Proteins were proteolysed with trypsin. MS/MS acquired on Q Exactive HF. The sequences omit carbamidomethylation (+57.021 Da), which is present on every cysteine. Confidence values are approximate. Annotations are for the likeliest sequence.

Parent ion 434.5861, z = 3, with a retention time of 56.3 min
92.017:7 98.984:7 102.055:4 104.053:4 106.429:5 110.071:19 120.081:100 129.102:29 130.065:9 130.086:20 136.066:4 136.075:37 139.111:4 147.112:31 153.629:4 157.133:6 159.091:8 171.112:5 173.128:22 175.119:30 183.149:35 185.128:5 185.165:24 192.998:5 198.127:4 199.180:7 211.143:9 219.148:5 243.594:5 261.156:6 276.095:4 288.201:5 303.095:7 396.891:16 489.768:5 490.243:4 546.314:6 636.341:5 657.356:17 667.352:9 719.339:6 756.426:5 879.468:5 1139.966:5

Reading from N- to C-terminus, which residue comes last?
Lysine, symbol K.

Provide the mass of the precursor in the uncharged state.
Evaluating 3 × (m/z − 1.00728) gives 1300.736 Da.

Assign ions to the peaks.
y1 = 147.112, y4^2+ = 261.156, y5 = 636.341, y7 = 879.468, y8^2+ = 489.768, y9^2+ = 546.314, y10^3+ = 396.891, b2 = 211.143, y1-18 = 129.102, y1-17 = 130.086, a2 = 183.149, F immonium = 120.081

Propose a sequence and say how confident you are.
1. LPIVDKDFNLK, 99%